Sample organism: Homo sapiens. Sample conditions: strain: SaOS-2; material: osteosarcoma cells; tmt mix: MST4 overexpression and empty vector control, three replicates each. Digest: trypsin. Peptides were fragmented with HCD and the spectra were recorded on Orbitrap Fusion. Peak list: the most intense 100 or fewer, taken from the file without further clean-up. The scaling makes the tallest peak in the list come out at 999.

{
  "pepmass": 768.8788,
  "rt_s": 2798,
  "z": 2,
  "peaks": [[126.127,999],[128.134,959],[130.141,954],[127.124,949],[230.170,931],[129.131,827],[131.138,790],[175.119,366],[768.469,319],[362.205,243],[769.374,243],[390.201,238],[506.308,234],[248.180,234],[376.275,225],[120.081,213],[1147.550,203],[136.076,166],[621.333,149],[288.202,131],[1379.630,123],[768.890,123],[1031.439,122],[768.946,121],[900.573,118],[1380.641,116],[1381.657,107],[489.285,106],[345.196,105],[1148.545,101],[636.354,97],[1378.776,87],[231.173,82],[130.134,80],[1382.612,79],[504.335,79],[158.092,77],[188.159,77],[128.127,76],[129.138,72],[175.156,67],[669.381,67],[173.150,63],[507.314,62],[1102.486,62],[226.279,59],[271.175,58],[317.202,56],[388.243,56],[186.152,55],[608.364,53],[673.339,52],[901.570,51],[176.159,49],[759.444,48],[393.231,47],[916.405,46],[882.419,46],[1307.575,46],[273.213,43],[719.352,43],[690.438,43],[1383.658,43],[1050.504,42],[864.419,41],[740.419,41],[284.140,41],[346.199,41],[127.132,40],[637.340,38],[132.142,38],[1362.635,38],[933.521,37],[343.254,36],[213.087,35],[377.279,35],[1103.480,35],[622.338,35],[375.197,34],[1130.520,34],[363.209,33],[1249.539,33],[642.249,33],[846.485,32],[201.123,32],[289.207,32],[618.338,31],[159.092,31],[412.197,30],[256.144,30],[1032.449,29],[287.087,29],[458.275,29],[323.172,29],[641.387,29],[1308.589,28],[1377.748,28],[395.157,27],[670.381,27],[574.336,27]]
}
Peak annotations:
immonium F: 120.081
tag reporter: 126.127
tag reporter: 127.124
tag reporter: 127.132
tag reporter: 128.127
tag reporter: 128.134
tag reporter: 129.131
tag reporter: 129.138
tag reporter: 130.134
tag reporter: 130.141
tag reporter: 131.138
tag reporter iso1: 132.142
y_1-NH3: 158.092
immonium W: 159.092
y_1: 175.119
cleaved tag: 230.170
cleaved tag iso1: 231.173
y_2-NH3: 271.175
y_2: 288.202
y_2 iso1: 289.207
a_1: 362.205
a_1 iso1: 363.209
b_1: 390.201
internal PWQ: 412.197
y_4-NH3: 489.285
y_4: 506.308
y_4 iso1: 507.314
y_5: 621.333
y_5 iso1: 622.338
internal PWQDD: 642.249
b_3: 673.339
y_7: 864.419
b_5: 916.405
b_6: 1031.439
b_6 iso1: 1032.449
y_8: 1050.504
b_7: 1102.486
b_7 iso1: 1103.480
y_9-NH3: 1130.520
y_9: 1147.550
y_9 iso1: 1148.545
b_8: 1249.539
b_9: 1362.635
Peptide call: [+229.1629]-C[+57.0215]PWQDDAFIR (0.99)
Modifications: a TMT 6/10/11-plex tag on the N-terminus and carbamidomethylation on C1
Theoretical neutral mass: 1535.7394 Da
Precursor mass error: +2.4 ppm
Share of listed intensity explained: 70%
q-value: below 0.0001
Protein: Adenylate cyclase type 6 (ADCY6, O43306)
Residues: 63-72
Taxon: Homo sapiens
Order not shown by the fragments: Q4-D5